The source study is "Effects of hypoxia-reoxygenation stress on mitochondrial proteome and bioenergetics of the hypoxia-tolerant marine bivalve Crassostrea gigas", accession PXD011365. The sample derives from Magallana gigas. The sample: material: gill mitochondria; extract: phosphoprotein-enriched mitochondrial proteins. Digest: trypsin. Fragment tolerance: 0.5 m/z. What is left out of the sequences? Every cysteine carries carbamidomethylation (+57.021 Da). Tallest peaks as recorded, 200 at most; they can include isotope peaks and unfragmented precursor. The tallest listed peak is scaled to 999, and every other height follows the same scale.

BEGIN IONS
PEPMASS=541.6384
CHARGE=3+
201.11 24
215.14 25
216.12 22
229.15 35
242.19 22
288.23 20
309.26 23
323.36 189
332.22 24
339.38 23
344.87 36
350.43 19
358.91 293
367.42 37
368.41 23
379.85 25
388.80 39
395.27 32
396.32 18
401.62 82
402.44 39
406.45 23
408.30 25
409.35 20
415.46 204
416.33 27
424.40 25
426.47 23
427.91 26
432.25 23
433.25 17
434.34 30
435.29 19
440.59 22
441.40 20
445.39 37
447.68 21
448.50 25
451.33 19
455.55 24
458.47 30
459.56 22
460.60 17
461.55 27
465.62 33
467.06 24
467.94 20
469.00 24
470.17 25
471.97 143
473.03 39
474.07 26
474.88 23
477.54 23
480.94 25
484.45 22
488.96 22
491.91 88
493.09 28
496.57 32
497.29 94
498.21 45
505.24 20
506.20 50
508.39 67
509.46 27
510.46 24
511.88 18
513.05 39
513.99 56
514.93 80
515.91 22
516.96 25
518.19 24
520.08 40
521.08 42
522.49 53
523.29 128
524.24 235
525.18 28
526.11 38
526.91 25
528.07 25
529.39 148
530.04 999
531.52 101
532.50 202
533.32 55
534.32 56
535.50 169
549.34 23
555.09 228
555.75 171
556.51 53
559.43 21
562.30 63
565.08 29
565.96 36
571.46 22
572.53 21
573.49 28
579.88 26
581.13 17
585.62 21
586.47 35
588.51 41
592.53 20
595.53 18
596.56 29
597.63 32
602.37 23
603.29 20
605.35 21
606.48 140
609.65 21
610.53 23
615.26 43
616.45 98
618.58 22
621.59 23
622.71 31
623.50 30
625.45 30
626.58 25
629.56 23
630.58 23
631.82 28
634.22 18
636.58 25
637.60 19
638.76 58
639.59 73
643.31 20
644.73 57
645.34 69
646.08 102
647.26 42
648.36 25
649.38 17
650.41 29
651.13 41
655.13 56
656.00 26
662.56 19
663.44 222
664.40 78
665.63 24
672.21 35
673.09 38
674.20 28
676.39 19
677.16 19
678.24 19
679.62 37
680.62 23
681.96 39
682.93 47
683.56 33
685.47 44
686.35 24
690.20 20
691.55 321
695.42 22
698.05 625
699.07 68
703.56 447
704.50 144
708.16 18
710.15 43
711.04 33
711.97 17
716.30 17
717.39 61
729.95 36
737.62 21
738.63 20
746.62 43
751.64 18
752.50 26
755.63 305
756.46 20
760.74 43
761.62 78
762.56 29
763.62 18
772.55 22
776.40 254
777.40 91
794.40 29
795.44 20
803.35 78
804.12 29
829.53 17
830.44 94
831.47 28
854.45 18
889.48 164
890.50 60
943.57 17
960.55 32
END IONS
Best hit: QIGLNHAILTQWTK - firm, 99%
Modified residues: none; Error: -0.4 ppm; Matched intensity: 18%; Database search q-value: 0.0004
Peak identities: 562.30 is y4, 776.40 is y6 +LT, 889.48 is y7 +I, 606.48 is y10 2+ +NHA, 691.55 is y12 2+ +GL, 242.19 is b2 +QI, 531.52 is b10 2+, 358.91 is b7-H2O 2+, 415.46 is b8-H2O 2+, 471.97 is b9-H2O 2+ or y8-H2O 2+, 663.44 is y5 or b6, 777.40 is y6 isotope, 890.50 is y7 isotope